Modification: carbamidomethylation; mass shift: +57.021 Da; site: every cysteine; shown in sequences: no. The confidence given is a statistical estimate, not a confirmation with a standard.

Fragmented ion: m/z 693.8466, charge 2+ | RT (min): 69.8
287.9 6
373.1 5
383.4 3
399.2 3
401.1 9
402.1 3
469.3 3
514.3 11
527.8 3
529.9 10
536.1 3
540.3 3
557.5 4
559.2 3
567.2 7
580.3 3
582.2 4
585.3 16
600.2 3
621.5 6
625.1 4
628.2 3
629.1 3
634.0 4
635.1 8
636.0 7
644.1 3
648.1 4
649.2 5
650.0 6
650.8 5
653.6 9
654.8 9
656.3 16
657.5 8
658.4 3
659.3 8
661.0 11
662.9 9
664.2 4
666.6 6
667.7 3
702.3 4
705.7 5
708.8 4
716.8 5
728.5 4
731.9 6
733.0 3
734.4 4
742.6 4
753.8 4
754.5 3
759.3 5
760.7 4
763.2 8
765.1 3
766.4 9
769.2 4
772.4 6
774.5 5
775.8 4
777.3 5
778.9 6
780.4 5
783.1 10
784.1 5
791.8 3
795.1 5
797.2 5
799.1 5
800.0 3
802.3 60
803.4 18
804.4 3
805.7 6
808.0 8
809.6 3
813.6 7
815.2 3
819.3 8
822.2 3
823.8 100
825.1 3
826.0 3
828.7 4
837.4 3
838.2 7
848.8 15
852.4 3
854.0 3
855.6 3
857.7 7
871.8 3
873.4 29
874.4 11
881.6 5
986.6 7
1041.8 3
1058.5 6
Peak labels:
802.3 y8
873.4 y9
986.6 y10
401.1 b4
514.3 b5
585.3 b6
402.1 b4 isotope
803.4 y8 isotope
874.4 y9 isotope
Rank 1: DDGLIAPGTRVSGE
Estimated probability: 99%
Modifications: none
Elemental formula: C57H95N17O23
Calculated monoisotopic mass: 1385.6787 Da
Precursor mass error: -0.0 ppm
Share of listed intensity explained: 22%
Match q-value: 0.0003
Protein match: DNA-directed RNA polymerase II subunit RPB2 (rpb2, Q02061)
Taxon: Schizosaccharomyces pombe
Order not fixed by the main ion series: D1-L4, P7-E14

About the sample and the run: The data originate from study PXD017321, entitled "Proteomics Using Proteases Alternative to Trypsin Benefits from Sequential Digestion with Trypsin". Organism: Schizosaccharomyces pombe OY26. Sample details: strain: oy26; material: whole cell lysate; extract: in-gel digest with AspN. The proteins had been digested by Asp-N. MS2 spectra: CID, acquired on LTQ Orbitrap Elite. The fragment scans are low resolution (about ±0.5 m/z).